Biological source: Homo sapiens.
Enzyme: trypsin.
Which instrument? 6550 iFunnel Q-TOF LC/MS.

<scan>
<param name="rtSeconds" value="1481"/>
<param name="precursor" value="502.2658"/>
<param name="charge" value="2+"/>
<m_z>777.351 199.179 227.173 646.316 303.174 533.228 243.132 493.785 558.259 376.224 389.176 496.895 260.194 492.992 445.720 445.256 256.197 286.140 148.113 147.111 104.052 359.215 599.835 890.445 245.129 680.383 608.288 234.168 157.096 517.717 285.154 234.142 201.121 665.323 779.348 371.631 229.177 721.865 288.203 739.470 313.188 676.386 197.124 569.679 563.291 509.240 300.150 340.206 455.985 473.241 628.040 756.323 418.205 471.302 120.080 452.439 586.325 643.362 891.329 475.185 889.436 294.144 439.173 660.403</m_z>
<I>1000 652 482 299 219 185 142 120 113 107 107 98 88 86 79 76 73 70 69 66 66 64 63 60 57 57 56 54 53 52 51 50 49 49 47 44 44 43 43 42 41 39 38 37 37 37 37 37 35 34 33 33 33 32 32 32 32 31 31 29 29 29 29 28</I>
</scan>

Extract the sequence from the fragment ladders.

The precursor is at m/z 502.2658, its charge is 2+, and its neutral mass is 1002.517 Da.

Series: y; read from: C-terminus; start: water plus a proton (19.018):
y2 303.174: +284.156 = perhaps Q + R (order unknown)
y3 418.205: +115.031 = D
y4 533.228: +115.023 = D
y5 646.316: +113.088 = L/I
y6 777.351: +131.035 = M
y7 890.445: +113.094 = L/I
Step from the final y ion to the whole peptide (MH+): 113.08 = L/I

Reading the b ions from the N-terminus, with a proton (1.007) as the start:
b2 227.173: +226.166 = a gap consistent with L/I + L/I
b4 471.302: +244.129 = perhaps F + P, or L/I + M (order unknown)
b5 586.325: +115.023 = D
(MH+ - H2O) less the final b ion: 399.19 = a gap that this step does not resolve

Combined: LLMLDD[284.156 Da]. These steps give only the mass of each gap. L is written for L/I.

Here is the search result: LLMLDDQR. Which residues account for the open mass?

Gap 284.156 -> QR (284.160)
Peptide mass: 1002.517 Da (calculated).

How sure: 0.99
Ion assignments: 104.052 = immonium M | 199.179 = a2 | 227.173 = b2 | 245.129 = LM internal | 303.174 = y2 | 340.206 = b3-H2O | 389.176 = y6 2+ | 418.205 = y3 | 445.720 = y7 2+ | 471.302 = b4 | 473.241 = LMLD internal | 475.185 = MLDD internal | 533.228 = y4 | 586.325 = b5 | 646.316 = y5 | 777.351 = y6 | 890.445 = y7